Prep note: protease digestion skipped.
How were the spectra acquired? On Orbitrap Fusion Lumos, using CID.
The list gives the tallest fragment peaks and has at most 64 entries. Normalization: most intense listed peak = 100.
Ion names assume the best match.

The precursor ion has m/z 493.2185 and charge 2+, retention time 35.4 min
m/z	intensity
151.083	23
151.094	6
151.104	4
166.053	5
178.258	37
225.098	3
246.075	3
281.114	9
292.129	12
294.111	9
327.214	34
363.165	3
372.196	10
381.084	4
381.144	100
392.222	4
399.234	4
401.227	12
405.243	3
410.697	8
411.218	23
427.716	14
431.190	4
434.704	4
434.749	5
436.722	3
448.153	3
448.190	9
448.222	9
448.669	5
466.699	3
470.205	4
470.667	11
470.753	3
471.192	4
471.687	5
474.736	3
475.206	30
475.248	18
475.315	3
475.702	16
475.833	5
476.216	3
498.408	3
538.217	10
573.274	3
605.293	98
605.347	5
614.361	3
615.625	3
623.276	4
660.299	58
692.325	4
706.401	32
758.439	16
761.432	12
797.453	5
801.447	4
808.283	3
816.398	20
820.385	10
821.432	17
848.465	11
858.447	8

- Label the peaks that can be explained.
  m/z 166.053: y1
m/z 294.111: y2
m/z 381.144: y3
m/z 623.276: y5
m/z 292.129: b2
m/z 363.165: b3
m/z 605.293: b5
m/z 692.325: b6
m/z 820.385: b7
m/z 476.216: y4-H2O

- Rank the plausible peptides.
  YQAELSQM(ox), 99%
Likely also present: VARPPGQDF/2 at m/z 493.76, with y2 281.114, b3 327.214, y6 660.299, b7 706.401, y7 816.398, b8 821.432